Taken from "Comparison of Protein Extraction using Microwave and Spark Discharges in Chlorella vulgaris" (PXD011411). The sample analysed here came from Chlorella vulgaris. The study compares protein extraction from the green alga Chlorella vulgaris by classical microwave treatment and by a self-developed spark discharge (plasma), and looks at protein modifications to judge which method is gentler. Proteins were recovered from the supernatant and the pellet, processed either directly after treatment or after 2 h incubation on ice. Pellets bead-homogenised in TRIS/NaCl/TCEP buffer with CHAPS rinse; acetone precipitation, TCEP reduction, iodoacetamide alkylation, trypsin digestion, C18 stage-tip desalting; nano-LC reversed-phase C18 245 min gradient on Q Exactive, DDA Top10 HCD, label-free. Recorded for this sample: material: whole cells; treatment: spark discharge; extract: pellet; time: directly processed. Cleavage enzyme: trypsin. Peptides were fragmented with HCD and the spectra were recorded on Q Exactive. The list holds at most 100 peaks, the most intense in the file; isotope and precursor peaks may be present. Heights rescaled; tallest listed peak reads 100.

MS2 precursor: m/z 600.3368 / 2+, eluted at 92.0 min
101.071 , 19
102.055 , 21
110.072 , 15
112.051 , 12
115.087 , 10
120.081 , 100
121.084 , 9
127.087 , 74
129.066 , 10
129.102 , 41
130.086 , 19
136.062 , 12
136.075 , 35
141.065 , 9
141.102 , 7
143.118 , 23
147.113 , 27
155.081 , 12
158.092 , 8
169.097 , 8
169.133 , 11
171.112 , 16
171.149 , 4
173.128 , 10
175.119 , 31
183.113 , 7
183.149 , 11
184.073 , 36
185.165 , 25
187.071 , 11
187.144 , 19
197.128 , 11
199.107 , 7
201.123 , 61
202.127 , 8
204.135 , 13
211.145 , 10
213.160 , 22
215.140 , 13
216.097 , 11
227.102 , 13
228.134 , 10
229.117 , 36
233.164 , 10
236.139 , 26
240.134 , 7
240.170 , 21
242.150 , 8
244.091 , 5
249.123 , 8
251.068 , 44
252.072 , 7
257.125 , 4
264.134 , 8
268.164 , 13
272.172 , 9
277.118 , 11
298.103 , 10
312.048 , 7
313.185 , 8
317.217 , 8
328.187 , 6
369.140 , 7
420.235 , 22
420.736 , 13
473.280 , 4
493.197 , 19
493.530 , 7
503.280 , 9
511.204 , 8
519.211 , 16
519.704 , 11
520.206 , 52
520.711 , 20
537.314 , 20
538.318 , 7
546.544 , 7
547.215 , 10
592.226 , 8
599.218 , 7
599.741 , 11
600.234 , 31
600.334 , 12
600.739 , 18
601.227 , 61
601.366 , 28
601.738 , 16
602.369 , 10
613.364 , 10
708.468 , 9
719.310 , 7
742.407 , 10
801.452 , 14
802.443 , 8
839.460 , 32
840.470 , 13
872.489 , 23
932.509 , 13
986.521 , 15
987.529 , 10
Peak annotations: 101.07: imm Q, 129.10: y1-H2O, 130.09: y1-NH3, 147.11: y1, 201.12: a2, 202.13: a2 isotope, 204.14: y2, 229.12: b2, 317.22: y3, 328.19: b3, 503.28: y5, 600.33: prec++, 801.45: y8, 872.49: y9
Peptide candidates:
1. DLVAGQLADIGK [90%]
Modifications: none | Precursor error: +2.7 ppm | Bond coverage: 7 of 11 | Protein: MPN domain-containing protein (D9Q98_003160, A0A9D4TS78) | Protein positions: 266-277 | Protein's organism: Chlorella vulgaris | Neutral mass: 1198.659 Da | Residues whose order the peaks leave open: D1-L2, G5-L7, A8-D9